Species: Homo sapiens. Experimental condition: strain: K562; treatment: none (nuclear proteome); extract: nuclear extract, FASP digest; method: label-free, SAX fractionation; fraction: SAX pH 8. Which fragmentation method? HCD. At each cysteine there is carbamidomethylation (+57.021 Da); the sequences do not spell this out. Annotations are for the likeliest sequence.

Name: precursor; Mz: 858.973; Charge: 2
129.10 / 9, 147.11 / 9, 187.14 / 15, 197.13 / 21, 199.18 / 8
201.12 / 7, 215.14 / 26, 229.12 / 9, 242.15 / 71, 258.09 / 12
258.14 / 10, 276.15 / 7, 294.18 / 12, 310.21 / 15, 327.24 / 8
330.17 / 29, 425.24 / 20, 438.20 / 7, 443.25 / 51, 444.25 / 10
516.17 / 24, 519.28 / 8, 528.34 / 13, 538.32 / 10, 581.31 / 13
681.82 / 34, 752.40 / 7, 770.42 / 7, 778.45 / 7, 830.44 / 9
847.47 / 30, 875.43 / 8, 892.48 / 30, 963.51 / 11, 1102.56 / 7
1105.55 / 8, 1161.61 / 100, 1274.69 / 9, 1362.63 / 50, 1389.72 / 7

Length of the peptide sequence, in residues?
15 residues.

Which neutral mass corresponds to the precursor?
1715.931 Da [(m/z − 1.00728) × 2].

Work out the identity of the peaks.
y1 147.11, y2 276.15, y4 519.28, y7 892.48, y8 963.51, y10 1161.61, y10²⁺ 581.31, y11 1274.69, y12 1389.72, b2 215.14, b4 443.25, y1-H2O 129.10, y2-H2O 258.14, b2-H2O 197.13, b3-H2O 310.21, b4-H2O 425.24, b5-H2O 538.32, a2 187.14, int(LD-CO) 201.12, int(LD) 229.12, int(TLD) 330.17

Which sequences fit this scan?
LTLDLPTAPLYKDEK, almost certain, 99%